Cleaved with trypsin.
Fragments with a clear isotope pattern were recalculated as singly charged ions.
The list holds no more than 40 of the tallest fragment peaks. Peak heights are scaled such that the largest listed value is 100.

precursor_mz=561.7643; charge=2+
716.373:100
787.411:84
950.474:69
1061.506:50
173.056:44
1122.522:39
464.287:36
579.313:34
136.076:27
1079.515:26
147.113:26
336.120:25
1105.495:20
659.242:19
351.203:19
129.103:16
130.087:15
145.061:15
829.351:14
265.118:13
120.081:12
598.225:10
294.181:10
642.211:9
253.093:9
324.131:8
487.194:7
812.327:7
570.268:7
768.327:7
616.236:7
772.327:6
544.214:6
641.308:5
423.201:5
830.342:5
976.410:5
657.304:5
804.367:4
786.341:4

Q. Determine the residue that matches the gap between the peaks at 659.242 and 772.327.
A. The distance between the peaks is 113.085, which fits the residue mass of leucine or isoleucine (L/I), 113.084.

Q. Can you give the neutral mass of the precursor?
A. The calculation (m/z − 1.00728) × 2 returns 1121.514 Da.

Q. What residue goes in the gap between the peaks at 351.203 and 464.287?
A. Subtraction gives 113.084, which matches the residue mass of leucine or isoleucine (L/I) (113.084).

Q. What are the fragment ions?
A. y1 (147.113), y2 (294.181), y3 (351.203), y4 (464.287), y5 (579.313), y6 (716.373), y7 (787.411), y8 (950.474), b1 (173.056), b2 (336.120), b4 (544.214), b5 (659.242), b6 (772.327), b7 (829.351), b8 (976.410), y1-H2O (129.103), y1-NH3 (130.087), a1 (145.061), precursor (1122.522), internal-HD (253.093), internal-AHD (324.131), internal-HDIG (423.201), internal-YAHD (487.194), F immonium (120.081), Y immonium (136.076)

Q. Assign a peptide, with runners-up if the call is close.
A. (carb)-EYAHDIGFK (strong, 90%)